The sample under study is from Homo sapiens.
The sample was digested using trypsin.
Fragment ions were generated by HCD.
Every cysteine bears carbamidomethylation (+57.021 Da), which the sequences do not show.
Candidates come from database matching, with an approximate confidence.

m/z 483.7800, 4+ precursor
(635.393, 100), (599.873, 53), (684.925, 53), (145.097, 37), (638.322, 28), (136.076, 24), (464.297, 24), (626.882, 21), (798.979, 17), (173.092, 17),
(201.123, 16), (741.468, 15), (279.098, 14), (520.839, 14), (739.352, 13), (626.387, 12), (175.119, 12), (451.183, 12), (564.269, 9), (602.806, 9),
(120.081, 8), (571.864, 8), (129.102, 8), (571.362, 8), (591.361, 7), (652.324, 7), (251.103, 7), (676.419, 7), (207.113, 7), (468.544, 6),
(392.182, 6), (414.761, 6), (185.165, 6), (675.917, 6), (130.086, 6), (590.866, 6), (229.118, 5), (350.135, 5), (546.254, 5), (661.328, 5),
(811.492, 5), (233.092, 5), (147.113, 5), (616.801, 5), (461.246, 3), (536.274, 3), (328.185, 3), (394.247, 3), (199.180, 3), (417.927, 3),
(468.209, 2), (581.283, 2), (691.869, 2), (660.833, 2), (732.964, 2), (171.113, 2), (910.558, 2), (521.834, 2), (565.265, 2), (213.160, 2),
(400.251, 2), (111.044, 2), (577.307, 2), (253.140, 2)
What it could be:
1. TAYDIVAGTIVVKRNGVR, near certain
Molecular formula: C85H146N26O25
Calculated monoisotopic mass: 1931.0952 Da
Precursor mass error: -2.2 ppm
Bond coverage: 12 of 17
Organism: Homo sapiens
Order not fixed by the main ion series: T1-A2, V12-K13, R14-V17
Annotated peaks: 175.119 (y1) | 201.123 (y5^3+) | 414.761 (y7^2+) | 464.297 (y8^2+) | 520.839 (y9^2+) | 571.362 (y10^2+) | 599.873 (y11^2+) | 400.251 (y11^3+) | 635.393 (y12^2+) | 684.925 (y13^2+) | 741.468 (y14^2+) | 798.979 (y15^2+) | 173.092 (b2) | 451.183 (b4) | 564.269 (b5) | 811.492 (y7-NH3) | 910.558 (y8-NH3) | 590.866 (y11-H2O^2+) | 591.361 (y11-NH3^2+) | 626.387 (y12-H2O^2+) | 626.882 (y12-NH3^2+) | 675.917 (y13-H2O^2+) | 676.419 (y13-NH3^2+) | 546.254 (b5-H2O) | 145.097 (a2) | 536.274 (a5) | 171.113 (int. VA) | 185.165 (int. IV-CO) | 213.160 (int. IV) | 229.118 (int. DI) | 251.103 (int. YD-CO) | 279.098 (int. YD) | 328.185 (int. DIV) | 350.135 (int. AYD) | 392.182 (int. YDI) | 136.076 (Y immonium) | 571.864 (y10^2+ 13C)